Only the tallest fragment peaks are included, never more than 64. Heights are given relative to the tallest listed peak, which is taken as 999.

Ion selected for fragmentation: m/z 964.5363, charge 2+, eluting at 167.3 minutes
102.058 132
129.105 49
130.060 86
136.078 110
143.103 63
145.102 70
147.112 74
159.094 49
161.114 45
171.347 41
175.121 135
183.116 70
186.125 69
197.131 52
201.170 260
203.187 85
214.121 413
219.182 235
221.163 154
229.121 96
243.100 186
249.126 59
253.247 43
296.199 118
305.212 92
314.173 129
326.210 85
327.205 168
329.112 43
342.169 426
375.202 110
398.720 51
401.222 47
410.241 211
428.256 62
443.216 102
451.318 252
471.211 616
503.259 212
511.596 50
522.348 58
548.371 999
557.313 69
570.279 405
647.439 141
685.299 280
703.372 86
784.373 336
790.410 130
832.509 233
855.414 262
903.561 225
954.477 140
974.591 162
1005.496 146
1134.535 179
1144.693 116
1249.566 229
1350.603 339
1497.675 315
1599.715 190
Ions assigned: 451.318 is y1, 548.371 is y2, 647.439 is y3, 832.509 is y5, 903.561 is y6, 974.591 is y7, 1144.693 is y9, 243.100 is b2, 342.169 is b3, 471.211 is b4, 570.279 is b5, 685.299 is b6, 784.373 is b7, 855.414 is b8, 954.477 is b9, 314.173 is a3, 443.216 is a4, 197.131 is int. VP, 229.121 is int. EV, 305.212 is tag ion
Best match: [Acetyl]-AEVEVDVAVAAGQVPK[iTRAQ8plex] [0.99]
PTMs: acetylation on the N-terminus and an iTRAQ 8-plex tag on K16 | Formula: C78[13C]7H142N21[15N]O28 | Calculated monoisotopic mass: 1927.0569 Da | Matched intensity: 51% | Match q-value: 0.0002 | Precursor neutral mass: 1927.058 Da

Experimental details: Species in the dataset: Lupinus albus and Lupinus mutabilis. Experimental condition: material: embryonic axes; time: 96 h in vitro culture; medium: Heller medium. The sample was digested using trypsin. Data were collected on Q Exactive.